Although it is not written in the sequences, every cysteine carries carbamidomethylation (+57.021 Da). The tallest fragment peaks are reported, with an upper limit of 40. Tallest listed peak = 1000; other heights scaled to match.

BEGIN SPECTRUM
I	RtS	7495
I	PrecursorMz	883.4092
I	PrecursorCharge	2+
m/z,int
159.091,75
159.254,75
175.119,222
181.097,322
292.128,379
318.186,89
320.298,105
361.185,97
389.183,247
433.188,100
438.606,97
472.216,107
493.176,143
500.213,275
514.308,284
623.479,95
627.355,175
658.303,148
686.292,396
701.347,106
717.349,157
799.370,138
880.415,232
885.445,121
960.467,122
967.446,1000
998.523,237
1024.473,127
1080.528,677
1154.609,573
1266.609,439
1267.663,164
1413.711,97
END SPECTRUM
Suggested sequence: (pyro)-QPYQWLSYQEVADR
Reliability: 99%
Calculated monoisotopic mass: 1764.8107 Da
Bonds covered: 7 of 13
Fragment ions:
159.091,immonium W
175.119,y1
181.097,a2
292.128,internal-YQ
361.185,y3
389.183,internal-PYQ
472.216,a4
500.213,b4
686.292,b5
717.349,y6
799.370,b6
880.415,y7
967.446,y8
1080.528,y9
1266.609,y10

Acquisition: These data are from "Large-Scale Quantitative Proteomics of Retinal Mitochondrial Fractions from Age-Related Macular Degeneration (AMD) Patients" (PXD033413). The analysed material came from Homo sapiens. Protein digestion was performed with trypsin. Instrument of acquisition: Orbitrap Fusion Lumos.